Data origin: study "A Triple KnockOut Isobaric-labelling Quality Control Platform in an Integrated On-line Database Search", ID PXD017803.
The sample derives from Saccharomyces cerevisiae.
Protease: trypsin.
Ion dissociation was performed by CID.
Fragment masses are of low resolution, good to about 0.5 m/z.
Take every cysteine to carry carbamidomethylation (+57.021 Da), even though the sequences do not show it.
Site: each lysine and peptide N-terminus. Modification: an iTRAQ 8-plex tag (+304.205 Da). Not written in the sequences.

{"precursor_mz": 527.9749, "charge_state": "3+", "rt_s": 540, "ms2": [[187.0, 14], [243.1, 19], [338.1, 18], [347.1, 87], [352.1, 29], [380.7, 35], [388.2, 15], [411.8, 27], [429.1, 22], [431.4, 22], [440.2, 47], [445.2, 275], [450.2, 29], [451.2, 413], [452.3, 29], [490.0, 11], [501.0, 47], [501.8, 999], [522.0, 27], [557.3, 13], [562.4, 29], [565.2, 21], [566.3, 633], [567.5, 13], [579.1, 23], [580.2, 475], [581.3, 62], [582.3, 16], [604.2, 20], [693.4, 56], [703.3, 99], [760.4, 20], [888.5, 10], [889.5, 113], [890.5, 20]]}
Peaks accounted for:
347.1,y3++
352.1,b5++
380.7,b6++
411.8,y4++
440.2,y5++
445.2,b7++
451.2,y1
452.3,y1 13C
501.8,b8++
522.0,prec-H2O+++
566.3,b9++
580.2,y2
581.3,y2 13C
604.2,b4
693.4,y3
703.3,b5
760.4,b6
889.5,b7
890.5,b7 13C
Candidates, best first:
  NAGGVGELEK (99%)
Modifications: only the fixed ones
Chemical formula: C54[13C]14H116N18[15N]2O22
Calculated mass: 1580.8983 Da
Mass error: +2.9 ppm
Cleavages seen: 6 of 9
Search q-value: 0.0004
Source protein: V-type proton ATPase subunit G (VMA10, P48836)
Species: Saccharomyces cerevisiae
Order not shown by the fragments: N1-G4